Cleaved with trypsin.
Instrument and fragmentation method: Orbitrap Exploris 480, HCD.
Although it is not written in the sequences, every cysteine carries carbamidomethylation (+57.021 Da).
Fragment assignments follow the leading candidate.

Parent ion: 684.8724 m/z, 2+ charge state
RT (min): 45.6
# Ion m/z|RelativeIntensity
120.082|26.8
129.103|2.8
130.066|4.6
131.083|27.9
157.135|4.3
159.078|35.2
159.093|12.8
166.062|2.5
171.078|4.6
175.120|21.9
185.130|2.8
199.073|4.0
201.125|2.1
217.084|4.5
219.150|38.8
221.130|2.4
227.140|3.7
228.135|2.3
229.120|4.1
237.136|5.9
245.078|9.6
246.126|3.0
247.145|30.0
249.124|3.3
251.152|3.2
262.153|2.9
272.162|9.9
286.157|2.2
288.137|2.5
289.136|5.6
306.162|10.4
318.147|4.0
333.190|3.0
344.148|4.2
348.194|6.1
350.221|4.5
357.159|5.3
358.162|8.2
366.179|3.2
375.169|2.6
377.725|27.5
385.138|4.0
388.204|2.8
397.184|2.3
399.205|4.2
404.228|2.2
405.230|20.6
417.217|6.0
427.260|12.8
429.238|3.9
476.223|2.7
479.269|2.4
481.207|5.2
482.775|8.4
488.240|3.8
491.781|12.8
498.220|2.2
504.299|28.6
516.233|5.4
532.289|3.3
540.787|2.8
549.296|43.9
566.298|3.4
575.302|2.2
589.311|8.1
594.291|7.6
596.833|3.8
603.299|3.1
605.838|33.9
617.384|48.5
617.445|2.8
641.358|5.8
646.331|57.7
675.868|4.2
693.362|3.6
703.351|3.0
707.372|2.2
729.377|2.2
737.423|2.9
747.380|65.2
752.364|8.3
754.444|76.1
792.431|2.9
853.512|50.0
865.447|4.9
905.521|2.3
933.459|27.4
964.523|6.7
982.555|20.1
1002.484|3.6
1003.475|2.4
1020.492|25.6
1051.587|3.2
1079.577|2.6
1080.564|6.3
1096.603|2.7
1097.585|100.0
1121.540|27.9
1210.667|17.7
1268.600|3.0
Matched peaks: y1 +R (175.12) | y2 +M (306.16) | y3 +V (405.23) | y4 +V (504.30) | y5 +L (617.38) | y6 +H (754.44) | y6++ (377.73) | y7 +V (853.51) | y7++ (427.26) | y8 +E (982.56) | y8++ (491.78) | y9 +N[Deamidated] (1097.59) | y9++ (549.30) | y10 +L (1210.67) | y10++ (605.84) | y11++ +A (641.36) | b2 +SA (159.08) | b3 +L (272.16) | b5 +N[Deamidated]E (516.23) | b7 +VH (752.36) | b8 +L (865.45) | b9 +V (964.52) | y2-NH3 (289.14) | y3-NH3 (388.20) | y6-NH3 (737.42) | y8-H2O++ (482.78) | y9-H2O (1079.58) | y9-NH3 (1080.56) | y9-NH3++ (540.79) | y10-H2O++ (596.83) | b5-H2O (498.22) | a2 (131.08) | a5 (488.24) | parent-H2O++ (675.87) | internal AL-CO (157.14) | internal AL (185.13) | internal LN[Deamidated]-CO (201.13) | internal N[Deamidated]E-CO (217.08) | internal LN[Deamidated] (229.12) | internal VH (237.14) | internal N[Deamidated]E (245.08) | internal HL (251.15) | internal N[Deamidated]EV (344.15) | internal VHL (350.22) | internal LN[Deamidated]E (358.16) | internal EVH (366.18) | internal N[Deamidated]EVH (481.21)
Proposed sequence: SALN[Deamidated]EVHLVVMR, 0.90
Modifications: deamidation on N4 | Formula: C59H101N17O18S | Calculated mass: 1367.7231 Da | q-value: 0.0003 | Order not fixed by the main ion series: none